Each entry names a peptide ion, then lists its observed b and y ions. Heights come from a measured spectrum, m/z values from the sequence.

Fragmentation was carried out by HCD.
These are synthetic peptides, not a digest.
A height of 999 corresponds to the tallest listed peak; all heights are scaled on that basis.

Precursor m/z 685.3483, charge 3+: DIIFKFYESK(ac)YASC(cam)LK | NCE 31
1437.672 <270> "y_11",
1290.604 <250> "y_10",
1127.540 <150> "y_9",
1056.540 <120> "b_8",
998.498 <240> "y_8",
927.497 <80> "b_7",
913.463 <280> "y_14++",
911.466 <220> "y_7",
856.921 <360> "y_13++",
783.387 <320> "y_12++",
764.434 <130> "b_6",
741.360 <999> "y_6",
578.297 <549> "y_5",
507.260 <420> "y_4",
489.271 <40> "b_4",
456.236 <40> "y_7++",
420.228 <120> "y_3",
342.202 <160> "b_3",
260.197 <50> "y_2",
229.118 <450> "b_2",
147.113 <180> "y_1"

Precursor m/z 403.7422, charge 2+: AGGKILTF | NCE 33
735.440 <50> "y_7",
678.419 <30> "y_6",
641.398 <50> "b_7",
540.350 <200> "b_6",
427.266 <250> "b_5",
314.182 <140> "b_4",
311.202 <20> "y_5++",
267.134 <210> "y_2",
186.087 <20> "b_3",
166.086 <999> "y_1",
129.066 <120> "b_2"

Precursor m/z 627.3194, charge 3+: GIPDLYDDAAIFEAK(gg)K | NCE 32
1497.758 <20> "y_12",
1384.674 <60> "y_11",
1221.611 <90> "y_10",
1106.584 <60> "y_9",
991.557 <50> "y_8",
920.520 <130> "y_7",
855.423 <130> "y_14++",
849.483 <240> "y_6",
749.383 <10> "y_12++",
736.399 <999> "y_5",
589.330 <420> "y_4",
460.288 <360> "y_3",
389.251 <160> "y_2",
368.703 <120> "y_5++",
171.113 <90> "b_2",
147.113 <40> "y_1"

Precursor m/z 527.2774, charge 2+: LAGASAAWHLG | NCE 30
940.464 <250> "y_10",
869.426 <669> "y_9",
865.432 <60> "b_9",
812.405 <70> "y_8",
741.368 <370> "y_7",
654.336 <170> "y_6",
583.299 <350> "y_5",
542.293 <10> "b_7",
512.262 <310> "y_4",
471.256 <20> "b_6",
470.735 <20> "y_10++",
433.219 <20> "b_9++",
400.219 <20> "b_5",
371.188 <40> "y_7++",
326.182 <480> "y_3",
313.187 <90> "b_4",
242.150 <559> "b_3",
189.123 <50> "y_2",
185.128 <999> "b_2"

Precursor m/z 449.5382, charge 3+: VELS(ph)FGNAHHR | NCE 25
1005.405 <20> "y_8",
838.407 <30> "y_7",
691.338 <40> "y_6",
624.269 <300> "y_10++",
559.748 <450> "y_9++",
520.274 <40> "y_4",
503.206 <220> "y_8++",
419.707 <170> "y_7++",
346.173 <150> "y_6++",
342.202 <70> "b_3",
312.178 <80> "y_2",
229.118 <999> "b_2",
175.119 <130> "y_1"

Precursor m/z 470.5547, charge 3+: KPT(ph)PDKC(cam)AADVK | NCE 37
1003.488 <102> "y_9",
906.435 <71> "y_8",
791.408 <102> "y_7",
747.344 <51> "b_6",
663.313 <204> "y_6",
619.249 <112> "b_5",
582.741 <31> "b_10++",
503.282 <224> "y_5",
502.247 <92> "y_9++",
489.709 <31> "b_8++",
454.191 <41> "b_7++",
432.245 <143> "y_4",
407.169 <71> "b_3",
361.208 <102> "y_3",
246.181 <999> "y_2",
226.155 <622> "b_2",
147.113 <724> "y_1"